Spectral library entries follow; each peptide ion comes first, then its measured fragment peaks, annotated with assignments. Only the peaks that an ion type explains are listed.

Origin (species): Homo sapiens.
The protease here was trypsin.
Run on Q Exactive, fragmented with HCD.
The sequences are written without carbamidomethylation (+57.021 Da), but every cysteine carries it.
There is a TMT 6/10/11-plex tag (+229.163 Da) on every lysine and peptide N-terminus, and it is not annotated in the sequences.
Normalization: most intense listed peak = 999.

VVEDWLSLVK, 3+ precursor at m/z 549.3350
159.09 (I=338) (imm(W))
173.13 (I=132) (int(LS-CO))
183.11 (I=19) (int(LS-H2O))
201.12 (I=46) (int(LS))
230.17 (I=164) (cleaved tag)
301.24 (I=45) (a1+)
329.24 (I=144) (b1+)
376.28 (I=539) (y1+)
400.31 (I=20) (a2+)
428.31 (I=125) (b2+)
475.34 (I=545) (y2+)
529.35 (I=13) (a3+)
557.35 (I=107) (b3+)
588.43 (I=141) (y3+)
654.37 (I=17) (b4-H2O+)
657.45 (I=14) (y4-H2O+)
672.38 (I=999) (b4+)
675.46 (I=327) (y4+)
788.55 (I=20) (y5+)
830.46 (I=100) (a5+)
858.46 (I=305) (b5+)
971.54 (I=17) (b6+)
1040.56 (I=98) (b7-H2O+)
Conf.: 0.99

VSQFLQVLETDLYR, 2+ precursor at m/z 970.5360
120.08 (I=30) (imm(F))
136.08 (I=103) (imm(Y))
158.09 (I=42) (y1-NH3+)
175.12 (I=300) (y1+)
216.10 (I=71) (int(SQ))
230.17 (I=999) (cleaved tag)
242.15 (I=35) (int(LQ))
243.13 (I=28) (int(LE))
301.24 (I=360) (a1+)
321.16 (I=143) (y2-NH3+)
329.24 (I=335) (b1+)
338.18 (I=70) (y2+)
363.17 (I=104) (int(SQF))
388.28 (I=27) (a2+)
389.22 (I=29) (int(QFL))
416.27 (I=197) (b2+)
451.27 (I=775) (y3+)
459.21 (I=41) (int(LETD))
516.34 (I=119) (a3+)
526.32 (I=42) (b3-H2O+)
544.33 (I=374) (b3+)
549.27 (I=31) (y4-NH3+)
566.29 (I=89) (y4+)
663.40 (I=150) (a4+)
667.34 (I=222) (y5+)
691.40 (I=416) (b4+)
796.38 (I=75) (y6+)
804.48 (I=295) (b5+)
892.44 (I=28) (y7-NH3+)
904.55 (I=41) (a6+)
909.47 (I=79) (y7+)
932.54 (I=448) (b6+)
962.02 (I=37) (precursor-NH3++)
1008.53 (I=94) (y8+)
1031.61 (I=211) (b7+)
1119.57 (I=66) (y9-NH3+)
1136.59 (I=72) (y9+)
1144.70 (I=130) (b8+)
1249.69 (I=139) (y10+)
1396.75 (I=144) (y11+)
1489.81 (I=113) (b11+)
1524.81 (I=41) (y12+)
1611.84 (I=339) (y13+)
Conf.: 0.99

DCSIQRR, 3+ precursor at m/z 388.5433
133.04 (I=53) (imm(C(cam)))
157.11 (I=46) (y1-H2O+)
158.09 (I=183) (y1-NH3+)
175.12 (I=999) (y1+)
230.14 (I=354) (y3++)
230.17 (I=644) (cleaved tag)
317.20 (I=99) (a1+)
331.22 (I=117) (y2+)
345.20 (I=425) (b1+)
401.70 (I=46) (y6-NH3++)
410.22 (I=372) (y6++)
442.25 (I=369) (y3-NH3+)
459.28 (I=315) (y3+)
477.23 (I=162) (a2+)
505.23 (I=363) (b2+)
555.34 (I=106) (y4-NH3+)
564.26 (I=250) (a3+)
574.25 (I=48) (b3-H2O+)
592.26 (I=267) (b3+)
642.37 (I=126) (y5-NH3+)
Conf.: 0.99

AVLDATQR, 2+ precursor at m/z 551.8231
158.09 (I=82) (y1-NH3+)
175.12 (I=350) (y1+)
229.12 (I=29) (int(LD))
230.17 (I=999) (cleaved tag)
273.21 (I=173) (a1+)
286.15 (I=109) (y2-NH3+)
301.21 (I=221) (b1+)
303.18 (I=32) (y2+)
372.28 (I=123) (a2+)
400.28 (I=284) (b2+)
457.25 (I=37) (y4-H2O+)
458.23 (I=66) (y4-NH3+)
475.26 (I=757) (y4+)
513.36 (I=82) (b3+)
542.82 (I=32) (precursor-H2O++)
590.29 (I=63) (y5+)
628.39 (I=769) (b4+)
699.42 (I=248) (b5+)
703.37 (I=39) (y6+)
772.48 (I=79) (a6+)
782.46 (I=89) (b6-H2O+)
800.47 (I=73) (b6+)
802.44 (I=112) (y7+)
Conf.: 0.99

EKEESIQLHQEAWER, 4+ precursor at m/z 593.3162
158.09 (I=78) (y1-NH3+)
159.09 (I=162) (imm(W))
175.12 (I=446) (y1+)
230.17 (I=585) (cleaved tag)
251.15 (I=68) (int(LH))
266.12 (I=79) (int(HQ))
304.16 (I=70) (y2+)
400.69 (I=67) (y6-H2O++)
423.26 (I=83) (b3++)
478.22 (I=95) (y7++)
487.78 (I=301) (b4++)
490.24 (I=124) (y3+)
522.29 (I=91) (b5-H2O++)
531.30 (I=955) (b5++)
560.98 (I=96) (b10+++)
561.28 (I=278) (y4+)
578.84 (I=82) (b6-H2O++)
587.84 (I=519) (b6++)
589.06 (I=74) (precursor-NH3++++)
589.31 (I=78) (precursor-NH3++++ isotope)
604.00 (I=69) (b11+++)
651.87 (I=999) (b7++)
690.32 (I=414) (y5+)
708.41 (I=250) (b8++)
800.37 (I=70) (y6-H2O+)
801.35 (I=188) (y6-NH3+)
818.38 (I=579) (y6+)
955.44 (I=247) (y7+)
1061.59 (I=66) (b5+)
1068.52 (I=109) (y8+)
1174.68 (I=69) (b6+)
Conf.: 0.99

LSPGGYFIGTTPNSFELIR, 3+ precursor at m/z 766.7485
120.08 (I=682) (imm(F))
136.08 (I=334) (imm(Y))
167.08 (I=37) (int(SP-H2O))
175.12 (I=190) (y1+)
185.09 (I=131) (int(SP))
212.10 (I=127) (int(PN))
230.17 (I=224) (cleaved tag)
242.11 (I=63) (int(SPG))
243.13 (I=40) (int(EL))
281.12 (I=36) (int(PNS-H2O))
288.20 (I=46) (y2+)
299.14 (I=93) (int(PNS))
315.26 (I=77) (a1+)
343.25 (I=202) (b1+)
401.29 (I=124) (y3+)
430.29 (I=369) (b2+)
488.27 (I=40) (y8++)
530.33 (I=64) (y4+)
575.25 (I=57) (int(PNSFE))
584.36 (I=71) (b4+)
613.39 (I=65) (a5+)
641.38 (I=639) (b5+)
677.40 (I=57) (y5+)
688.33 (I=47) (int(PNSFEL))
764.43 (I=122) (y6+)
776.45 (I=409) (a6+)
804.45 (I=999) (b6+)
861.45 (I=58) (y7-NH3+)
878.47 (I=127) (y7+)
923.52 (I=210) (a7+)
951.51 (I=550) (b7+)
958.50 (I=52) (y8-NH3+)
975.53 (I=680) (y8+)
1064.60 (I=62) (b8+)
1076.57 (I=71) (y9+)
1121.62 (I=43) (b9+)
1177.62 (I=77) (y10+)
1216.63 (I=96) (y11-H2O+)
1234.64 (I=269) (y11+)
1347.73 (I=46) (y12+)
Conf.: 0.99